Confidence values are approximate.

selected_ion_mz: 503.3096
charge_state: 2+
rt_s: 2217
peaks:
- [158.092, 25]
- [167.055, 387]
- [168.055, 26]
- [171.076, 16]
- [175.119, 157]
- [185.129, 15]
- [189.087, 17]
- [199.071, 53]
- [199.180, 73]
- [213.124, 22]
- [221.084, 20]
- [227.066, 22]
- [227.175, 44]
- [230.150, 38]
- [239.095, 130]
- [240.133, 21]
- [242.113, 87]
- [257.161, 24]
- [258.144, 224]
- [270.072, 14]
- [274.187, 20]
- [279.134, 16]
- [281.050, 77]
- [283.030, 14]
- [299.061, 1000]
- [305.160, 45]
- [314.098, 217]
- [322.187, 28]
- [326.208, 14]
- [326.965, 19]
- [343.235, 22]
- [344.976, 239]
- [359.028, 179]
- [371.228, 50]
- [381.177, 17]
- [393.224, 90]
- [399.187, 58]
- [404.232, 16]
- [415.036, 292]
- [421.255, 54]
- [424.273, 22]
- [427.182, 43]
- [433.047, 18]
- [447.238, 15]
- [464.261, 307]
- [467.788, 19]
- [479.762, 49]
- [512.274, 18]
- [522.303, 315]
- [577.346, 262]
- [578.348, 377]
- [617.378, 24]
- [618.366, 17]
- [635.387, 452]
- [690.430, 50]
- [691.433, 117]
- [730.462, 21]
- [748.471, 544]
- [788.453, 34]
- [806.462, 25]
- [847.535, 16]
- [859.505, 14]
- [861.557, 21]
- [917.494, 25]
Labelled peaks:
ion	m/z
y1+	175.12
y2+	274.19
y3+	421.26
y4+	522.30
y5+	635.39
y6+	748.47
y7+	861.56
b3+	258.14
b4+	371.23
y1-NH3+	158.09
y2-NH3+	257.16
y3-NH3+	404.23
y5-H2O+	617.38
y5-NH3+	618.37
y6-H2O+	730.46
b3-H2O+	240.13
a3+	230.15
a4+	343.24
Peptide: SGILLTFVR, 99%
Chemical formula: C47H80N12O12; Theoretical neutral mass: 1004.6019 Da; Precursor mass error: +2.8 ppm; Share of listed intensity explained: 31%; Cleavages seen: 7 of 8; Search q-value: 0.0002; Protein: Small ribosomal subunit protein uS11c (rps11, Q3C1M2); Protein positions: 112-120; Observed mass: 1004.605 Da; Stretches of unproven order: S1-G2

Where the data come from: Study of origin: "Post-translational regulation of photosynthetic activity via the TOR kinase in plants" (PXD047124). organism=Nicotiana benthamiana. The sample: material: leaf; treatment: biotin labelling; time: 2 h; extract: streptavidin enrichment of biotinylated proteins. Digest: trypsin. MS/MS on Q Exactive, fragmentation by HCD.